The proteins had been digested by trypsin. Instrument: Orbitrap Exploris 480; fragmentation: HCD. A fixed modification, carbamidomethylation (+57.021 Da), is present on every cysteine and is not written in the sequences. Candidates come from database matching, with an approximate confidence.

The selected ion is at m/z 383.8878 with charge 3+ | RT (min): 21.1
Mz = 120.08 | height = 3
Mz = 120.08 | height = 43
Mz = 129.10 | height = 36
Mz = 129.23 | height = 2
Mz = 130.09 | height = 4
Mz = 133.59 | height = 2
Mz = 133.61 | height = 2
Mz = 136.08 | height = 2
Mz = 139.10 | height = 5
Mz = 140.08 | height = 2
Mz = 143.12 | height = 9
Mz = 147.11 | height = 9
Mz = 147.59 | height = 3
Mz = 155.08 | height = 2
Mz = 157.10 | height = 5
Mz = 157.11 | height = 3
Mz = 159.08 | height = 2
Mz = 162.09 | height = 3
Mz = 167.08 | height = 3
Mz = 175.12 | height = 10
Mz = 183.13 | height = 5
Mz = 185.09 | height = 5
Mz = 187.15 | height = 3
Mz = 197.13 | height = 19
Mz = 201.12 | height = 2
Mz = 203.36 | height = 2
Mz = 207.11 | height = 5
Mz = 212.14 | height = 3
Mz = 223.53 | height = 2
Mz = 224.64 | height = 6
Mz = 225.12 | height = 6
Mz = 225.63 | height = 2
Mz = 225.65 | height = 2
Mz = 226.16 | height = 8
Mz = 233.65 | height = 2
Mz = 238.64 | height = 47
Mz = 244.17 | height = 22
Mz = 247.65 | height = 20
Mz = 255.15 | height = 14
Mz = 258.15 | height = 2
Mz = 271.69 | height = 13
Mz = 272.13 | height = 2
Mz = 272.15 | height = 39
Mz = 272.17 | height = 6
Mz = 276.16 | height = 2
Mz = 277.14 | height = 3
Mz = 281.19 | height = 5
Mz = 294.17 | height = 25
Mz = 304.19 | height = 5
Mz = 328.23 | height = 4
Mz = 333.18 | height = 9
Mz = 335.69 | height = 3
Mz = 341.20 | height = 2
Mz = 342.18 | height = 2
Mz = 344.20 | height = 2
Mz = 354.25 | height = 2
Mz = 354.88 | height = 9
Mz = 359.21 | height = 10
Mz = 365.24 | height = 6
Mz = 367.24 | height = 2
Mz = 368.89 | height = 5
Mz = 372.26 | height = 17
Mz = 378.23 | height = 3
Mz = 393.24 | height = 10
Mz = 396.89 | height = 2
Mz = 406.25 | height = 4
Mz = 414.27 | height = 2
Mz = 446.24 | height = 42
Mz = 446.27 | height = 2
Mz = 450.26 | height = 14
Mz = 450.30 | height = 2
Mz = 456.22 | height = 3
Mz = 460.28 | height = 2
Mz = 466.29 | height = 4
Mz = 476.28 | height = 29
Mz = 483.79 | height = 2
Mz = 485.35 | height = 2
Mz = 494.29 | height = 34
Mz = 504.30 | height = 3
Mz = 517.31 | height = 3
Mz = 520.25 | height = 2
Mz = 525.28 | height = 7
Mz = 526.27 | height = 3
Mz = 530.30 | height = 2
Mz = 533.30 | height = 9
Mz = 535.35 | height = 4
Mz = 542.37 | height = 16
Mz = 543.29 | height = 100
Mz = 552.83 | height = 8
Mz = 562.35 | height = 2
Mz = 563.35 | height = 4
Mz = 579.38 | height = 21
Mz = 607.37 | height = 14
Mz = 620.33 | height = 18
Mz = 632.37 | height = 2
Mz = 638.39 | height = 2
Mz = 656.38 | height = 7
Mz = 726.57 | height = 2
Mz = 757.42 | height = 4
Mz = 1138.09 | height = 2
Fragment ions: 175.12 = y1 | 272.17 = y2 | 359.21 = y3 | 446.24 = y4 | 543.29 = y5 | 272.15 = y5^2 | 656.38 = y6 | 757.42 = y7 | 294.17 = b2 | 147.59 = b2^2 | 393.24 = b3 | 494.29 = b4 | 247.65 = b4^2 | 607.37 = b5 | 304.19 = b5^2 | 157.11 = y1-H2O | 255.15 = y2-NH3 | 341.20 = y3-H2O | 342.18 = y3-NH3 | 525.28 = y5-H2O | 526.27 = y5-NH3 | 276.16 = b2-H2O | 277.14 = b2-NH3 | 476.28 = b4-H2O | 238.64 = b4-H2O^2 | 344.20 = b6-NH3^2 | 365.24 = a3 | 466.29 = a4 | 579.38 = a5 | 157.10 = int PS-CO | 167.08 = int PS-H2O | 185.09 = int PS | 201.12 = int VT
Ranking:
#1 RHVTLPSSPR | 99%
Elemental formula: C49H84N18O14
Calculated mass: 1148.6414 Da
Matched intensity: 55%
Cleavages seen: 8 of 9
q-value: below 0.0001
Neutral mass: 1148.642 Da
Residues whose order the peaks leave open: R1-H2